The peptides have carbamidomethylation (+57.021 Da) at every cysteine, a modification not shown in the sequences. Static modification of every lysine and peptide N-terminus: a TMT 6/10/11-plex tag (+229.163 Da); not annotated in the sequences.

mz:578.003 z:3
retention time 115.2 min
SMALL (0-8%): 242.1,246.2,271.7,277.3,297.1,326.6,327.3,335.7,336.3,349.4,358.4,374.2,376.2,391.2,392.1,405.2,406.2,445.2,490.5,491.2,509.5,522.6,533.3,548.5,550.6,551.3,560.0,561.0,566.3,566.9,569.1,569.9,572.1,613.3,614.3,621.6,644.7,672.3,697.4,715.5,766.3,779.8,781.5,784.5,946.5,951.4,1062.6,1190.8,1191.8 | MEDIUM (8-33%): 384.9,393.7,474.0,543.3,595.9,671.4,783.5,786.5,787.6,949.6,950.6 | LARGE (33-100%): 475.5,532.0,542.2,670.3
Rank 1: VATLTAYLQPAQAR
Assignment confidence: very high
Competing matches: n/a
Monoisotopic mass: 1730.9882 Da | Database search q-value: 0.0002 | Protein's organism: Paratrimastix pyriformis
Fragment assignments: 532.0: b_8++ | 542.2: y_5+ | 475.5: b_7++ | 670.3: y_6+ | 543.3: y_5+ isotope | 786.5: b_6+ | 949.6: b_7+ | 671.4: y_6+ isotope | 783.5: y_7+ | 595.9: b_9++ | 787.6: b_6+ isotope | 950.6: b_7+ isotope | 393.7: b_6++ | 474.0: y_8++ | 246.2: y_2+ | 946.5: y_8+ | 614.3: b_4+ | 335.7: y_6++ | 715.5: b_5+ | 1062.6: b_8+ | 445.2: y_4+ | 374.2: y_3+ | 784.5: y_7+ isotope | 1190.8: b_9+ | 697.4: b_5-H2O+ | 509.5: y_9++

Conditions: Taxon: Paratrimastix pyriformis. Protease used: trypsin. Spectra from Orbitrap Fusion, fragmentation method CID. Expect fragment mass errors of up to 0.5 m/z.